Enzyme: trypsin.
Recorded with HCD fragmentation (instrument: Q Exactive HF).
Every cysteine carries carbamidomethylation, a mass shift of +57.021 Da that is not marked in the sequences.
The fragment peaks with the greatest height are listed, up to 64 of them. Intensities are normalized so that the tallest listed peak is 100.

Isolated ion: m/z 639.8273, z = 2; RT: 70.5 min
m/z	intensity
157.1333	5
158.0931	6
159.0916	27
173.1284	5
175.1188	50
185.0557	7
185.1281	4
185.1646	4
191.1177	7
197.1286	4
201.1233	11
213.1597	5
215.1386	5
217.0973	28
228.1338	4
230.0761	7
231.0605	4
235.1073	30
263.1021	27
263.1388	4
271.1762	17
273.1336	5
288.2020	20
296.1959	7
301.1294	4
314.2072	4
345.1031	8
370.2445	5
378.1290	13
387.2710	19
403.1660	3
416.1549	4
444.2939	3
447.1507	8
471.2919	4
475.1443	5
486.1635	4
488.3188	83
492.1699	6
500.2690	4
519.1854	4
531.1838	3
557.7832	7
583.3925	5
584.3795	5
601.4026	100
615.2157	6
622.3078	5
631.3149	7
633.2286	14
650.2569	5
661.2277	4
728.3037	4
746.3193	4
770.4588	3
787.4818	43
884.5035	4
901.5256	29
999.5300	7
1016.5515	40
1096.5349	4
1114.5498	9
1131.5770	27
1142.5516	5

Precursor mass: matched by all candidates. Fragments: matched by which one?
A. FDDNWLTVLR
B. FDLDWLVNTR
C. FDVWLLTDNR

Best fit: A
Matches among the b and y ions: 12 for A, 4 for B and 4 for C.

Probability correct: 0.99
Marked peaks:
ion	m/z
y1-NH3	158.09
imm. W	159.09
int(TV-CO)	173.13
y1	175.12
int(VL-CO)	185.16
int(LT-H2O)	197.13
int(TV)	201.12
int(VL)	213.16
int(LT)	215.14
int(DN)	230.08
int(DD)	231.06
a2	235.11
b2	263.10
y2-NH3	271.18
int(NW-CO)	273.13
y2	288.20
int(LTV-H2O)	296.20
int(NW)	301.13
int(LTV)	314.21
int(DDN)	345.10
y3-NH3	370.24
b3	378.13
y3	387.27
int(DNW)	416.15
y4-NH3	471.29
b4-NH3	475.14
y4	488.32
b4	492.17
y8-NH3 2+	500.27
int(DDNW)	531.18
y9-NH3 2+	557.78
y5-H2O	583.39
y5-NH3	584.38
y5	601.40
precursor-NH3 2+	631.31
b5-NH3	661.23
y6-NH3	770.46
y6	787.48
y7-NH3	884.50
y7	901.53
y8-NH3	999.53
y8	1016.55
y9-NH3	1114.55
y9	1131.58